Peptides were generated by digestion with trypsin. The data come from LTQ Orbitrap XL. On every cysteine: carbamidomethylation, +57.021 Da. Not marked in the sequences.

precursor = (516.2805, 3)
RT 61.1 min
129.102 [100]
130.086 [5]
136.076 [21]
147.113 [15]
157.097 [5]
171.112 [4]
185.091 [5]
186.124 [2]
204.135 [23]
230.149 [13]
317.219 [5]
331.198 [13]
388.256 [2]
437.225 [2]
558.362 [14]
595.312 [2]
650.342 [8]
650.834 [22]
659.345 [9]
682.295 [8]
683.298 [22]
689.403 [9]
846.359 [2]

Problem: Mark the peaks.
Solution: 147.113 (y1 +K) | 204.135 (y2 +G) | 317.219 (y3 +L) | 388.256 (y4 +A) | 558.362 (y6 +GI) | 689.403 (y7 +M) | 595.312 (y11^2) | 659.345 (y12^2 +Q) | 230.149 (b2 +TK) | 129.102 (y1-18) | 130.086 (y1-17) | 186.124 (y2-18) | 650.342 (y12-18^2) | 650.834 (y12-17^2) | 171.112 (GI internal)

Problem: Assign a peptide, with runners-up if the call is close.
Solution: TKQDQEKMGIALGK [0.99]

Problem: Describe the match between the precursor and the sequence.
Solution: The mass error is +0.8 ppm, as the calculated m/z is 516.2801.

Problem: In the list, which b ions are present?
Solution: b2.

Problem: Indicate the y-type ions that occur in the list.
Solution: y1, y2, y3, y4, y6, y7, y11 and y12.